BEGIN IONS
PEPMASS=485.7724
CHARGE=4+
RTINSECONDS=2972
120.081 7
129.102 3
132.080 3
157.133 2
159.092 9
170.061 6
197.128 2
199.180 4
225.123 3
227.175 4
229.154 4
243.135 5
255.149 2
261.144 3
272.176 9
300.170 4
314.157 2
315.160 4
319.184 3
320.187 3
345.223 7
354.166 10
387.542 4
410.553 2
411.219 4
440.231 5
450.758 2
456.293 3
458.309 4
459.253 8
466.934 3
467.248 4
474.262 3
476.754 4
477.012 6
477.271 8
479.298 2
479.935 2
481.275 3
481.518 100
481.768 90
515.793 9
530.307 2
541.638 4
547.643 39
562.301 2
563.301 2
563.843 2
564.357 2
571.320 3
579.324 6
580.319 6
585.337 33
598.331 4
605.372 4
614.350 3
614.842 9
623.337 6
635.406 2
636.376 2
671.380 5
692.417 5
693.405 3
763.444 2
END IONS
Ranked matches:
  WLGEAEKIIHASFLVAR	almost certain, 99%
Mods: none
Calculated monoisotopic mass: 1939.0680 Da
Intensity explained: 66%
Fragment matches:
| m/z | ion |
|---|---|
| 120.081 | imm(F) |
| 159.092 | imm(W) |
| 199.180 | internal II-CO |
| 227.175 | internal II |
| 272.176 | a2 |
| 300.170 | b2 |
| 345.223 | y3 |
| 450.758 | y8++ |
| 458.309 | y4 |
| 481.275 | precursor-H2O++++ |
| 481.518 | precursor-NH3++++ |
| 481.768 | precursor-NH3++++ iso1 |
| 547.643 | y15+++ |
| 563.843 | y10++ |
| 580.319 | b10-H2O++ |
| 585.337 | y16+++ |
| 605.372 | y5 |
| 692.417 | y6 |
| 763.444 | y7 |

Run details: Recorded for this sample: run type: standard. Method used for fragmentation: HCD. No biological sample was used; the peptides were synthesised.